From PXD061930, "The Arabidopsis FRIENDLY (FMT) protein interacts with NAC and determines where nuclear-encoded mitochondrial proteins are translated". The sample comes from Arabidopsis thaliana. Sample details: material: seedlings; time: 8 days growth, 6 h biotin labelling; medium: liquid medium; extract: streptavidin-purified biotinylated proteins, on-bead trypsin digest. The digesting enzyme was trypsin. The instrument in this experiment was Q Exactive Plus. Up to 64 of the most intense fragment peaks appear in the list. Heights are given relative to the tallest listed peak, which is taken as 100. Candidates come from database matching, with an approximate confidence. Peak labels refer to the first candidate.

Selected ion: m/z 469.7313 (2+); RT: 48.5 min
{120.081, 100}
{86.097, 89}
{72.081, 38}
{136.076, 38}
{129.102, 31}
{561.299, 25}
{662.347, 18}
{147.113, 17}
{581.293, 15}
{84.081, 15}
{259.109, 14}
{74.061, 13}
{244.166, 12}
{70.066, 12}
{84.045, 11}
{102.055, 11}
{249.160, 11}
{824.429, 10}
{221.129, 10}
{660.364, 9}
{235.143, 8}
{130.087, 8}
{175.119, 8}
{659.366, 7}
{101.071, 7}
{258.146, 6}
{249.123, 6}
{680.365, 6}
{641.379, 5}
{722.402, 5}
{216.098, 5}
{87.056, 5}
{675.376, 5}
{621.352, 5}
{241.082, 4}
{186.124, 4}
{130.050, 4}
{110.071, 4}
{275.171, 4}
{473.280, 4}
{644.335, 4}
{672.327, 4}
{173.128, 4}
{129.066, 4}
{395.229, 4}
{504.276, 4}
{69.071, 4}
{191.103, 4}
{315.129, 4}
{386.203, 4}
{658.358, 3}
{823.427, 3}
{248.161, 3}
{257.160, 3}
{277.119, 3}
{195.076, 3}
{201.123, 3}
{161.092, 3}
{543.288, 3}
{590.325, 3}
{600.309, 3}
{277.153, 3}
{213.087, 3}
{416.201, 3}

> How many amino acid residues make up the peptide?
8 residues in total.

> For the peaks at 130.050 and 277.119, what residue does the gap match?
The residue mass of phenylalanine (F) is 147.068, which matches the gap of 147.069.

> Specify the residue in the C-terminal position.
Lysine, i.e. K.

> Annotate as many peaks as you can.
147.113 (y1), 275.171 (y2), 504.276 (y4), 561.299 (y5), 662.347 (y6), 130.050 (b1), 277.119 (b2), 129.102 (y1-H2O), 130.087 (y1-NH3), 257.160 (y2-H2O), 258.146 (y2-NH3), 386.203 (y3-NH3), 543.288 (y5-H2O), 644.335 (y6-H2O), 259.109 (b2-H2O), 102.055 (a1), 249.123 (a2), 74.061 (Imm-T), 84.045 (Imm-Q-NH3), 84.081 (Imm-K-NH3), 101.071 (Imm-Q), 120.081 (Imm-F)

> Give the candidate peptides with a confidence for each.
{"(+42.01)-SFTGTQQK": "99%"}

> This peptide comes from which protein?
LIM domain-containing protein WLIM2a (WLIN2A, O04193), residues 2 to 9 (other genes whose proteins hold it: 3).

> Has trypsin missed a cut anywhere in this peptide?
None.